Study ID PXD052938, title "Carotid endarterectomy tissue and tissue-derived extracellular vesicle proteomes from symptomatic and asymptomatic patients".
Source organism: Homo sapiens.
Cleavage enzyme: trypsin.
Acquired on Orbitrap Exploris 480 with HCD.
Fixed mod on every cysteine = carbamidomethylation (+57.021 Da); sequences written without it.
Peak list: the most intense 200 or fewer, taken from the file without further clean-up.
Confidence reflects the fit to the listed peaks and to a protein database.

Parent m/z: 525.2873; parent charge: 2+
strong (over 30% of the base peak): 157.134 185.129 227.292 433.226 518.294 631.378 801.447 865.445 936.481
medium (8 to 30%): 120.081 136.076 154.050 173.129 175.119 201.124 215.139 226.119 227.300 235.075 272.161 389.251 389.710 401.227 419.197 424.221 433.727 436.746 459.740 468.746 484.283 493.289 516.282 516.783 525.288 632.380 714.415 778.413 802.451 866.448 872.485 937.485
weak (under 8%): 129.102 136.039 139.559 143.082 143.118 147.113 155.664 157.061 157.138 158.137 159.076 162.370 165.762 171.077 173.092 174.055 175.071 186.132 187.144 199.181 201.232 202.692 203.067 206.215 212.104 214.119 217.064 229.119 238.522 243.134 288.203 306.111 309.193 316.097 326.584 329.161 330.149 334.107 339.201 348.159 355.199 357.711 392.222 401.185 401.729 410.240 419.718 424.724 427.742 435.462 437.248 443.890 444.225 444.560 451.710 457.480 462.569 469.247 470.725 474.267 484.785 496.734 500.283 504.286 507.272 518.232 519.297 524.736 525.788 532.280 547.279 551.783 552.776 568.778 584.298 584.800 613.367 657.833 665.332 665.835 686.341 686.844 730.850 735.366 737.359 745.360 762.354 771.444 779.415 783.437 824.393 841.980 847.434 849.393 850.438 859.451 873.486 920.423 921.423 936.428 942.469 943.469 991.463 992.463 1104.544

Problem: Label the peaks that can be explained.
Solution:
175.119  y1
288.203  y2
389.251  y3
518.294  y4
631.378  y5
778.413  y6
389.710  y6++
865.445  y7
433.226  y7++
936.481  y8
468.746  y8++
185.129  b2
272.161  b3
419.197  b4
532.280  b5
500.283  y4-H2O
613.367  y5-H2O
714.415  y6-CH4SO
357.711  y6-CH4SO++
801.447  y7-CH4SO
847.434  y7-H2O
401.227  y7-CH4SO++
424.221  y7-H2O++
872.485  y8-CH4SO
436.746  y8-CH4SO++
459.740  y8-H2O++
355.199  b4-CH4SO
401.185  b4-H2O
157.134  a2
504.286  a5
493.289  precursor-CH4SO++
516.282  precursor-H2O++
525.288  precursor++
159.076  internal-AS
187.144  internal-TL-CO
215.139  internal-TL
217.064  internal-SM(ox)-H2O
235.075  internal-SM(ox)
243.134  internal-LE
306.111  internal-ASM(ox)
330.149  internal-SM(ox)L-H2O
348.159  internal-SM(ox)L
158.137  a2 iso1
186.132  b2 iso1
401.729  y7-CH4SO++ iso1
424.724  y7-H2O++ iso1
433.727  y7++ iso1
437.248  y8-CH4SO++ iso1
469.247  y8++ iso1
516.783  precursor-H2O++ iso1
519.297  y4 iso1
525.788  precursor++ iso1
632.380  y5 iso1
779.415  y6 iso1
802.451  y7-CH4SO iso1
866.448  y7 iso1
873.486  y8-CH4SO iso1
937.485  y8 iso1

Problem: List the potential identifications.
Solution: LASM(ox)LETLR
Estimated confidence: 99%

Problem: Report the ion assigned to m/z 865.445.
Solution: m/z 865.445: y7, the last 7 residues (SMLETLR), charge 1+.

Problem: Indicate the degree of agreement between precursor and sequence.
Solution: Error +1.3 ppm vs. calculated m/z 525.2866.

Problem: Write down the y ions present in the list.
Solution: y1, y2, y3, y4, y5, y6, y7 and y8.

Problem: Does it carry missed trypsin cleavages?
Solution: No missed cleavages.